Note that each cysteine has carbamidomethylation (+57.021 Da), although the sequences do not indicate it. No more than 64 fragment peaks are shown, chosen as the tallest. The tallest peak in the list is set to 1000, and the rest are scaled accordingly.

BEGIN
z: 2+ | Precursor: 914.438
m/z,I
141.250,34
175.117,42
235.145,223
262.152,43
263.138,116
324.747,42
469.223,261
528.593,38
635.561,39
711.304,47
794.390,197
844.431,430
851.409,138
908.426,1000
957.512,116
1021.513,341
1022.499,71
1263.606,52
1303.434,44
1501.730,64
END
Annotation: 175.117 = y1 +R; 469.223 = y3 +M[+15.9949]F; 794.390 = y6 +PEV; 851.409 = y7 +G; 908.426 = y8 +G; 1021.513 = y9 +L; 1263.606 = y11 +NQ; 263.138 = b2 +VY; 844.431 = y8-CH4SO; 957.512 = y9-CH4SO; 1501.730 = y14-CH4SO; 235.145 = a2
ID: VYTSNNQLGGPEVM[+15.9949]FR [99%]
Molecular formula: C79H122N22O26S | Monoisotopic mass: 1826.8621 Da | Share of listed intensity explained: 89% | Organism: Caenorhabditis elegans | Order not shown by the fragments: V1-Y2, T3-N5, N6-Q7, P11-V13, M14-F15

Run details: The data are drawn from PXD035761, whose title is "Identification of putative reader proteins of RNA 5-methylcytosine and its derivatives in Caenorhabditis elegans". Species: Caenorhabditis elegans. Sample conditions: material: whole worm lysate, RNA bait pulldown; time: gravid adult; medium: NGM plates with E. coli HB101. The digest was prepared with trypsin. Data were collected on Q Exactive. The peak lists were processed by MaxQuant, which moves fragments of known charge to their 1+ m/z.